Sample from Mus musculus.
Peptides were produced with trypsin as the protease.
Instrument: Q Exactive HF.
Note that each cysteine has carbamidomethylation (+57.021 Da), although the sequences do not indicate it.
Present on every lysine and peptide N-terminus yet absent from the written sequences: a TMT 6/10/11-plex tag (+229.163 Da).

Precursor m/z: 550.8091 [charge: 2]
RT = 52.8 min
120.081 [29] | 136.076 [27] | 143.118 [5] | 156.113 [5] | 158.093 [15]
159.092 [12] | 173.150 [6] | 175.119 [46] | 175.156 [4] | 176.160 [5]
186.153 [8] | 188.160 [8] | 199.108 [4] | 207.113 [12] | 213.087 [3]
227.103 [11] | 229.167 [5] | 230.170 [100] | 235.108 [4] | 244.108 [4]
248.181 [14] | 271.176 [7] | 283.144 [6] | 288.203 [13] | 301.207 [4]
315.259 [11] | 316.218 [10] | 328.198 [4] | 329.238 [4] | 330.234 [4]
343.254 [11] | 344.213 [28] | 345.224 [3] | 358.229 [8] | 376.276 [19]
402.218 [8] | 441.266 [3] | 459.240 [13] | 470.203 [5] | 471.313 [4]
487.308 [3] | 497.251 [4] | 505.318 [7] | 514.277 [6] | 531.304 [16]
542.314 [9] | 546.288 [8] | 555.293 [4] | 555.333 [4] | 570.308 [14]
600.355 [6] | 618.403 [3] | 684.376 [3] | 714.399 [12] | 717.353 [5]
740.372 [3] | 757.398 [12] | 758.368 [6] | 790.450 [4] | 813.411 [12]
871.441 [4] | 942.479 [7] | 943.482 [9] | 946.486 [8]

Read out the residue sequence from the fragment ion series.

The precursor sits at m/z 550.8091 with charge 2+, so the neutral mass is 1099.604 Da.

Take water plus a proton (19.018) as the start and read the y series from the C-terminus:
y1 175.119: +156.101 = R
y2 288.203: +113.084 = L/I
y3 345.224: +57.021 = G
y4 531.304: +186.080 = W
y6 757.398: +226.094 = a mass that would fit E + P
Step from the last y ion to MH+: 343.21 = N with the terminal +229.16

Start at 1.007 (a proton) and follow the b series from the N-terminus:
b1 344.213: +343.206 = N with the terminal +229.16
b2 441.266: +97.053 = P
b3 570.308: +129.042 = E
b5 813.411: +243.103 = a mass that would fit D + Q, or E + N, or G + W
From the last b ion up to MH+ less water: 269.19 = a mass that would fit L/I + R

Record: peptide NPEWGLR, matched; mass 1099.598 Da, calculated. Caveat: nothing in these steps tells L from I.

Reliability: 90%
Assignments: 175.119 (y1); 288.203 (y2); 345.224 (y3); 531.304 (y4); 757.398 (y6); 344.213 (b1); 441.266 (b2); 570.308 (b3); 813.411 (b5); 158.093 (y1-17); 271.176 (y2-17); 328.198 (y3-17); 514.277 (y4-17); 740.372 (y6-17); 316.218 (a1); 542.314 (a3); 470.203 (internal PEWG); 159.092 (immonium W); 230.170 (whole tag)